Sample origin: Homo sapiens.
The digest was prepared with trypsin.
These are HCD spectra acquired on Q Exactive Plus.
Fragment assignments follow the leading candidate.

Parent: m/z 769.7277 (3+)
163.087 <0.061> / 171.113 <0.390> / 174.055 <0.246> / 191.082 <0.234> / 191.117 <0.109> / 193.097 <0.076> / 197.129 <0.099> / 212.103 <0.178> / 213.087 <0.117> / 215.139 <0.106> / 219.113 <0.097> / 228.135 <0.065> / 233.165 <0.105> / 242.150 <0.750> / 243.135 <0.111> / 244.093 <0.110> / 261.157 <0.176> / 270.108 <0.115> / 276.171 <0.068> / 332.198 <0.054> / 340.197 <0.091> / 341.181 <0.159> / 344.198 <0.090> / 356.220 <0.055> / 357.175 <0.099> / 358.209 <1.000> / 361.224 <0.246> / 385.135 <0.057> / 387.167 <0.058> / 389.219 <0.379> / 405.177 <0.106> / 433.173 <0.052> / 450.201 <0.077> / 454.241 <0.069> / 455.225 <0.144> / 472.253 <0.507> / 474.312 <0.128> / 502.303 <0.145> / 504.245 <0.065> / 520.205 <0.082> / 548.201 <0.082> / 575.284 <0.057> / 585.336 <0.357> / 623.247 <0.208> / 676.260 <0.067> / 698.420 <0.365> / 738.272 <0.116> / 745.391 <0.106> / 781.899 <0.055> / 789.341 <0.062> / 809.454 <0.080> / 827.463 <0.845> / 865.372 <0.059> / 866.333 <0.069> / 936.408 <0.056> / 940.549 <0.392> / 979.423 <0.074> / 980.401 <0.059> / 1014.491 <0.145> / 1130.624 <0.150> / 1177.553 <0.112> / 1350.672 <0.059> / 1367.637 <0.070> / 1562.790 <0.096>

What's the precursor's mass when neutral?
Applying (m/z − 1.00728) × 3 yields 2306.161 Da.

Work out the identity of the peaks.
261.157 (y2), 358.209 (y3), 472.253 (y4), 585.336 (y5), 698.420 (y6), 827.463 (y7), 940.549 (y8), 1130.624 (y9), 1562.790 (y13), 781.899 (y13 2+), 171.113 (b2), 242.150 (b3), 389.219 (b4), 502.303 (b5), 745.391 (b7), 1014.491 (b10), 1177.553 (b11), 1367.637 (b12), 340.197 (y3-H2O), 341.181 (y3-NH3), 454.241 (y4-H2O), 455.225 (y4-NH3), 809.454 (y7-H2O), 361.224 (a4), 474.312 (a5), 191.117 (int(AF-CO)), 212.103 (int(NP)), 213.087 (int(DP)), 215.139 (int(IE-CO)), 219.113 (int(AF)), 228.135 (int(LN)), 243.135 (int(IE)), 244.093 (int(QD)), 270.108 (int(PDG)), 332.198 (int(LAF)), 356.220 (int(IEI)), 357.175 (int(IQD)), 385.135 (int(DPDG)), 433.173 (int(PDGY)), 504.245 (int(FIQD)), 623.247 (int(PDGYW(kyn)))

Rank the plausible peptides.
GLAFIQDPDGYW(kyn)IEILNPNK - high

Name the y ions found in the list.
y2, y3, y4, y5, y6, y7, y8, y9 and y13.

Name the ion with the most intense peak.
The ion at m/z 358.209 is y3, corresponding to the last 3 residues (PNK), charge 1+.

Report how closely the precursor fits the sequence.
The error is +1.3 ppm relative to the theoretical m/z of 769.7267.

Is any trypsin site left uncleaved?
Zero missed sites.